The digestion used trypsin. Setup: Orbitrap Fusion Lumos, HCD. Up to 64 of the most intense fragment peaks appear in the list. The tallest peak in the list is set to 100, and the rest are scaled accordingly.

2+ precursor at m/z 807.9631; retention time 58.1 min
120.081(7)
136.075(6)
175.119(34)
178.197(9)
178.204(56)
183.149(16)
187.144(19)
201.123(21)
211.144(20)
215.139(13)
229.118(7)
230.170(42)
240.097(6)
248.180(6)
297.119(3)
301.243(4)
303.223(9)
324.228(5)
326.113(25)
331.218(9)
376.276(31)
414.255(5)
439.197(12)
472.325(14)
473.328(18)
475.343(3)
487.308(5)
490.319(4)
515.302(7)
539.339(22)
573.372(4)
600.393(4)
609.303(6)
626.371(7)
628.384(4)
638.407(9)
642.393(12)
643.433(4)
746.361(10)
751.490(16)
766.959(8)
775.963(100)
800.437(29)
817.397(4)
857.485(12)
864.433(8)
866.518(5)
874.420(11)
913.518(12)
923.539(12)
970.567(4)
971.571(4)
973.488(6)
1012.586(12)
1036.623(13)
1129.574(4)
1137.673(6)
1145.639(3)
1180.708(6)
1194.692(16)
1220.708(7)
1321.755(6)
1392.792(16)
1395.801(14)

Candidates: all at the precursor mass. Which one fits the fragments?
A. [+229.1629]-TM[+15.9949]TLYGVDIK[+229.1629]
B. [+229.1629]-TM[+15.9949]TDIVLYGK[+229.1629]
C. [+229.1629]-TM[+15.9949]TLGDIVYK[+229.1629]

Candidate C. Ion matches (b and y): 5 for A, 4 for B and 10 for C.

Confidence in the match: 0.99
Matched peaks: 136.075 Imm-Y; 230.170 tag ion; 303.223 a1; 331.218 b1; 376.276 y1; 414.255 b2-CH4SO; 515.302 b3-CH4SO; 539.339 y2; 628.384 b4-CH4SO; 638.407 y3; 751.490 y4; 775.963 p-CH4SO++; 800.437 b6-CH4SO; 864.433 b6; 866.518 y5; 913.518 b7-CH4SO; 923.539 y6; 1012.586 b8-CH4SO; 1036.623 y7; 1137.673 y8; 1220.708 y9-CH4SO